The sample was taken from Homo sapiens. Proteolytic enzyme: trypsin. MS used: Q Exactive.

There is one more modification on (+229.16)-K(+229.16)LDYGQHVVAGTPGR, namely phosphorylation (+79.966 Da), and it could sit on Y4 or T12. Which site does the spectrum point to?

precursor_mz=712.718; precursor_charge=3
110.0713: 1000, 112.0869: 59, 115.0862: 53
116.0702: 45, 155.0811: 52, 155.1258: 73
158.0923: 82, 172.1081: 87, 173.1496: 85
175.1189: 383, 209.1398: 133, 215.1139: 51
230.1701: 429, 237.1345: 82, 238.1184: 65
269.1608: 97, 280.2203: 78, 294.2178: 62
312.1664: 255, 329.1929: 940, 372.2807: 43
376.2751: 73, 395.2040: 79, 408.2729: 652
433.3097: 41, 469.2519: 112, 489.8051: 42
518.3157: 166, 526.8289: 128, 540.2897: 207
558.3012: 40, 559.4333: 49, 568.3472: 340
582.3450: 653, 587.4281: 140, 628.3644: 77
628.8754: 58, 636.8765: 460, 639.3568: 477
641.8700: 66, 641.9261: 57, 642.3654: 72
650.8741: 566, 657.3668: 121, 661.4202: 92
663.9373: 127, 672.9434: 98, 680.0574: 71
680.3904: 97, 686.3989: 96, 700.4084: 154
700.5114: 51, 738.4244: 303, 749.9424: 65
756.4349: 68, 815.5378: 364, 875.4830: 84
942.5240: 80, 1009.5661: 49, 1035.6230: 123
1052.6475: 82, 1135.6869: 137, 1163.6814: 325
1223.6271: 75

When tested against b6²⁺ at 582.3450, b7²⁺ at 650.8741 and b6 at 1163.6814, the placement at T12 holds and the placement at Y4 does not. Answer: T12 ((+229.16)-K(+229.16)LDYGQHVVAGT(+79.97)PGR).

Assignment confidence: almost certain
What each peak is:
  110.0713 H immonium
  329.1929 y3
  582.3450 b6²⁺
  408.2729 b3²⁺
  650.8741 b7²⁺
  639.3568 y7-H3PO4
  230.1701 intact tag
  175.1189 y1
  815.5378 b3
  1163.6814 b6
  738.4244 y8-H3PO4
  312.1664 y3-NH3
  540.2897 y6-H3PO4
  518.3157 b5²⁺
  700.4084 b8²⁺
  587.4281 b1
  1135.6869 a6
  209.1398 int HV-CO
  1035.6230 b5
  469.2519 y5-H3PO4
  680.3904 prec-H3PO4³⁺+i
  875.4830 y9-H3PO4
  158.0923 y1-NH3
  237.1345 int HV
  1223.6271 y12-H3PO4
  642.3654 b7-NH3²⁺
  680.0574 prec-H3PO4³⁺
  641.8700 b7-H2O²⁺
  749.9424 b9²⁺
  294.2178 b1²⁺
  112.0869 R-NH3 immonium
  155.0811 int PG
  215.1139 y2-NH3
  700.5114 b2
  559.4333 a1
  489.8051 b4²⁺